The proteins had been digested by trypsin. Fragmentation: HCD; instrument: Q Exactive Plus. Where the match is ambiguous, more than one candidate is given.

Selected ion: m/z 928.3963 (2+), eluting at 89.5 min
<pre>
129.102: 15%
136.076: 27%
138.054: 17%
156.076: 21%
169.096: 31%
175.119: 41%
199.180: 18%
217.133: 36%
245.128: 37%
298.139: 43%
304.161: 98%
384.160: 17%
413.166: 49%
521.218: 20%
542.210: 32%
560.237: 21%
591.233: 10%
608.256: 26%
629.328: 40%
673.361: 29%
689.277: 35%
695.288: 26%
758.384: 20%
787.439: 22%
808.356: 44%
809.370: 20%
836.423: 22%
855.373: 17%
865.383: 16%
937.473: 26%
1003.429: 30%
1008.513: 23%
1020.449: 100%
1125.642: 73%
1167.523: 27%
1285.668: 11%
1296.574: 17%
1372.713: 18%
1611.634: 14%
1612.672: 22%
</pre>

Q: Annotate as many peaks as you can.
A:
mz,ion
156.08,y1 +H
384.16,y3 +NN
521.22,y4 +H
608.26,y5 +S
695.29,y6 +S
808.36,y7 +L
1020.45,y9 +PD
1167.52,y10 +F
1296.57,y11 +E
245.13,b2 +FP
560.24,b5 +AED
689.28,b6 +E
591.23,y5-NH3
1003.43,y9-NH3
217.13,a2
298.14,internal-PAE
413.17,internal-PAED
542.21,internal-PAEDE

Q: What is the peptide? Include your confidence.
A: FPAEDEFPDLSSHNNH [99%]